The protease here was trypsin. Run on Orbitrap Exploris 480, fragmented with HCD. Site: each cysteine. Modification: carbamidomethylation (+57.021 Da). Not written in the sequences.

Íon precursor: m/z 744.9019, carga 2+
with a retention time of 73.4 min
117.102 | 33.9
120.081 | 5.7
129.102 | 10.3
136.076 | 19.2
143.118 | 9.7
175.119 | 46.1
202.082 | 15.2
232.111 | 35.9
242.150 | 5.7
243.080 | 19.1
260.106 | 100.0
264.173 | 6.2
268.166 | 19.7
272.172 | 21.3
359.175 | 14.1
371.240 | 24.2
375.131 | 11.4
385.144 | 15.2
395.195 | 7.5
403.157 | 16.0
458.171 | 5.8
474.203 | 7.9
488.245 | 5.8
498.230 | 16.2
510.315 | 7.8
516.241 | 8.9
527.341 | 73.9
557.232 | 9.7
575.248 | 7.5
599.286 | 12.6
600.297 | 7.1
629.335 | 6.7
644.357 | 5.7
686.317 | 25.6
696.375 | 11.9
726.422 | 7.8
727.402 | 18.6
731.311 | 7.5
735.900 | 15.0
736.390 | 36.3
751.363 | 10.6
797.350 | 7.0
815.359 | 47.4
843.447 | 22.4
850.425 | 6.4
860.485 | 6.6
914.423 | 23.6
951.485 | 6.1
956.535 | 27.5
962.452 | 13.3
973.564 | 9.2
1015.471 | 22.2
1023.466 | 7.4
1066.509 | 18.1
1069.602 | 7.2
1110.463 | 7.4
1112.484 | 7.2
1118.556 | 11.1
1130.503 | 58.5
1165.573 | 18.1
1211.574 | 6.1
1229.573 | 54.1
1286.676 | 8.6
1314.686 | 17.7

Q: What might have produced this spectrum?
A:
  SNNSILFADRPVR - 99%

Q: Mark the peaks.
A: 120.081: imm(F); 175.119: y1+; 202.082: b2+; 371.240: y3+; 385.144: b4-H2O+; 403.157: b4+; 488.245: a5+; 498.230: b5-H2O+; 510.315: y4-NH3+; 516.241: b5+; 527.341: y4+; 629.335: b6+; 644.357: y11++; 696.375: y6-NH3+; 735.900: parent-H2O++; 736.390: parent-NH3++; 843.447: y7-NH3+; 860.485: y7+; 956.535: y8-NH3+; 962.452: b9+; 973.564: y8+; 1069.602: y9-NH3+; 1118.556: b10+; 1314.686: b12+

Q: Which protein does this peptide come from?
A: Uncharacterized protein (RL1150, Q1MK61, Rhizobium johnstonii), residues 74 to 86.

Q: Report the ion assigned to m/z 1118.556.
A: m/z 1118.556 corresponds to b10+, i.e. the first 10 residues (SNNSILFADR), charge 1+.

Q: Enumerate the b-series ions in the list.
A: b2, b4, b5, b6, b9, b10 and b12.

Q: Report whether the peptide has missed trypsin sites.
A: There are none.